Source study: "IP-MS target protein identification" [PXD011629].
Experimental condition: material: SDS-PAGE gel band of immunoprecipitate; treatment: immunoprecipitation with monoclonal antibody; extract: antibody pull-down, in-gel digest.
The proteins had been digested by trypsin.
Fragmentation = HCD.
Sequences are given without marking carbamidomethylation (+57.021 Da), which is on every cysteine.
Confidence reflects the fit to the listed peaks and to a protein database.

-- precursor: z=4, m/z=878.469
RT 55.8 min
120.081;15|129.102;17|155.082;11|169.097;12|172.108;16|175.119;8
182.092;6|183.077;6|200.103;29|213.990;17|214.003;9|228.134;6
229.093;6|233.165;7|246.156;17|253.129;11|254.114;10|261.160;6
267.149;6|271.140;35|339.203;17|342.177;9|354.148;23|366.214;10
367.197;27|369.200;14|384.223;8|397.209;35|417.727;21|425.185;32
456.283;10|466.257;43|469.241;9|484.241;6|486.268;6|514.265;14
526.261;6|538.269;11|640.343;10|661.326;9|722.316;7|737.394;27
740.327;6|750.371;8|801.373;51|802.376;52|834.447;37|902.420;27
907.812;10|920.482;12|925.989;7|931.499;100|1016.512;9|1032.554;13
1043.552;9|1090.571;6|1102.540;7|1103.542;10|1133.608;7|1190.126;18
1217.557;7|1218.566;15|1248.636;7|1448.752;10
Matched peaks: 175.119 is y1, 246.156 is y2, 640.343 is y6, 737.394 is y7, 369.200 is y7(2+), 834.447 is y8, 417.727 is y8(2+), 931.499 is y9, 466.257 is y9(2+), 925.989 is y19(2+), 1032.554 is y21(2+), 1190.126 is y24(2+), 200.103 is b2, 271.140 is b3, 384.223 is b4, 1133.608 is b22(2+), 526.261 is y5-NH3, 182.092 is b2-H2O, 183.077 is b2-NH3, 253.129 is b3-H2O, 254.114 is b3-NH3, 366.214 is b4-H2O, 367.197 is b4-NH3, 514.265 is b5-NH3, 172.108 is a2, 155.082 is GP internal, 169.097 is PA internal, 228.134 is LN internal, 229.093 is NN internal, 233.165 is LF-CO internal, 261.160 is LF internal, 342.177 is LNN internal, 469.241 is PGGEK internal, 486.268 is PPPPP internal, 120.081 is imm F
Top hit: QAALFFLNNISLDGRPPSLGPGGEKPPPPPAEAR
Match probability: 0.90
Molecular formula: C159H248N44O46 | Theoretical neutral mass: 3509.8419 Da | Cleavages seen: 13 of 33 | Organism: Homo sapiens | Observed mass: 3509.847 Da